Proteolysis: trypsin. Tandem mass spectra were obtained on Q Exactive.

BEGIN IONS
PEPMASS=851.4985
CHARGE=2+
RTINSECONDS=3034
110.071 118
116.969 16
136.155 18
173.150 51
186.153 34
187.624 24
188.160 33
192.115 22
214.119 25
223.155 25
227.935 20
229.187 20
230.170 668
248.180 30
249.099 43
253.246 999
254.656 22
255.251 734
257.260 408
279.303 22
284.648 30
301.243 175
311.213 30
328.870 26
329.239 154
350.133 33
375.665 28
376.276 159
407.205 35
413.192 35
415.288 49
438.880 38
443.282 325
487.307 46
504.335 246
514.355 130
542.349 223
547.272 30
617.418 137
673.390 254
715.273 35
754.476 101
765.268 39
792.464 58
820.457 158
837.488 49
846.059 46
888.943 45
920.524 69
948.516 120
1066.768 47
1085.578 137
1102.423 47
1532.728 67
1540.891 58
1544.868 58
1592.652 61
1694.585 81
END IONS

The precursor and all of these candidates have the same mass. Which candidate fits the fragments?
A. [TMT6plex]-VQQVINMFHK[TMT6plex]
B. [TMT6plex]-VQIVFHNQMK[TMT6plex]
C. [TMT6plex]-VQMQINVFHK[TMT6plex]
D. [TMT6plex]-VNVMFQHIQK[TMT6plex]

Select D ([TMT6plex]-VNVMFQHIQK[TMT6plex]). Count of matched b and y ions: 2 for A, 2 for B, 2 for C and 11 for D.

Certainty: 99%
Peak assignments:
ion	m/z
y1+	376.28
y2+	504.34
y3+	617.42
y4+	754.48
b1+	329.24
b2+	443.28
b3+	542.35
b4+	673.39
b5+	820.46
b6+	948.52
b7+	1085.58
y2-NH3+	487.31
a1+	301.24
a2+	415.29
a3+	514.36
a5+	792.46
a6+	920.52
internal FQH	413.19
immonium H	110.07
cleaved tag	230.17